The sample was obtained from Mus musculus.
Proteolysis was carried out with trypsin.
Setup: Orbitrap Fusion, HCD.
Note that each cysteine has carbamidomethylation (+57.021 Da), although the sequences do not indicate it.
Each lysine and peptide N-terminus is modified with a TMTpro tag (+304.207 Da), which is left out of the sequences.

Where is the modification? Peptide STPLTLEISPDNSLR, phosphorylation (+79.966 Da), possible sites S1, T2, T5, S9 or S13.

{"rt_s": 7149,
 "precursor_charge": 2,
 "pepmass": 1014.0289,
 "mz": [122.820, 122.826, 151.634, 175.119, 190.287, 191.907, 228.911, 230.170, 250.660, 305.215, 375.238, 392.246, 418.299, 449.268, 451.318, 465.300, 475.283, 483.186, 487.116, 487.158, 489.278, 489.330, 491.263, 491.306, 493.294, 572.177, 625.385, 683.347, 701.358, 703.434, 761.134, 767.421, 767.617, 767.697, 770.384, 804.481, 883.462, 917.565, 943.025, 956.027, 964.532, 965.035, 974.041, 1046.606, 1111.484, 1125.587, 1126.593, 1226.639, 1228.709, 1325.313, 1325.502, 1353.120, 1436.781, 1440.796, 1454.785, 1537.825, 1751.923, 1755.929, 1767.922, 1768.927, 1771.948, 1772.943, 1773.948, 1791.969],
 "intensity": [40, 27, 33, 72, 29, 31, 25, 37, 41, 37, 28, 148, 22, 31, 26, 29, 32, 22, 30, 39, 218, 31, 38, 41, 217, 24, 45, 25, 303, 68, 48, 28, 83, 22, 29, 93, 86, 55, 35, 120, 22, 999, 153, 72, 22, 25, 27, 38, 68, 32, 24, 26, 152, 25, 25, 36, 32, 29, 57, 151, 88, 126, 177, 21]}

The site is S9, and the peptide is written STPLTLEIS(+79.97)PDNSLR. Ion(s) b5 at 804.481, b6 at 917.565 and b7 at 1046.606: match for S9, no match for T5. Looking at y3 at 375.238, y4 at 489.278 and y6 at 701.358, the match is with S9, not with S13. The ion evidence from b2 at 493.294, b5 at 804.481 and b7 at 1046.606 matches a modified S9 and not a modification on T2.

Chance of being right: 99%
Annotation:
175.119: y1
375.238: y3
489.278: y4
701.358: y6
392.246: b1
493.294: b2
703.434: b4
804.481: b5
917.565: b6
1046.606: b7
683.347: y6-18
770.384: y7-98
883.462: y8-98
1125.587: y10-98
1226.639: y11-98
1436.781: y13-98
1537.825: y14-98
475.283: b2-18
1228.709: b9-98
1440.796: b11-98
465.300: a2
965.035: precursor-98^2+
305.215: intact tag
1126.593: y10-98 iso1